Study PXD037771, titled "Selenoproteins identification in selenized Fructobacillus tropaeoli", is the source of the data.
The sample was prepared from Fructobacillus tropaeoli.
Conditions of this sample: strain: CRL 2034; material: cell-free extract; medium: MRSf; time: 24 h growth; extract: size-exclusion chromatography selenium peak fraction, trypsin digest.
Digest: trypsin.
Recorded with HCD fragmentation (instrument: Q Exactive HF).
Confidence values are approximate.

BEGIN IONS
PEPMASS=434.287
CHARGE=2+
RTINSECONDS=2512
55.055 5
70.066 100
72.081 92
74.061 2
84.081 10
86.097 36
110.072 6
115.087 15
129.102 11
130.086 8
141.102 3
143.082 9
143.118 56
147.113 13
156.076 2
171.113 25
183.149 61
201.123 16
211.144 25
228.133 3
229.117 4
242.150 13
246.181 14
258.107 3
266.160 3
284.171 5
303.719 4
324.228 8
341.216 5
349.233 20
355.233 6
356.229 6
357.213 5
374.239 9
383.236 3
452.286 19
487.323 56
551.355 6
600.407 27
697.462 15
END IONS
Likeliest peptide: VAPILQVK, probability 0.99
Mods: none; Cleavages seen: 6 of 7; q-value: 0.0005; Taxon: Fructobacillus tropaeoli; Order taken from the database: V1-A2
Peak identities:
147.11: y1+
246.18: y2+
374.24: y3+
487.32: y4+
600.41: y5+
697.46: y6+
349.23: y6++
171.11: b2+
129.10: y1-H2O+
130.09: y1-NH3+
356.23: y3-H2O+
357.21: y3-NH3+
143.12: a2+
183.15: int PI-CO
211.14: int PI
228.13: int QV
242.15: int LQ
324.23: int PIL
341.22: int LQV
355.23: int ILQ
452.29: int PILQ
551.36: int PILQV
70.07: imm(P)
72.08: imm(V)
84.08: imm(K-NH3)
86.10: imm(L/I)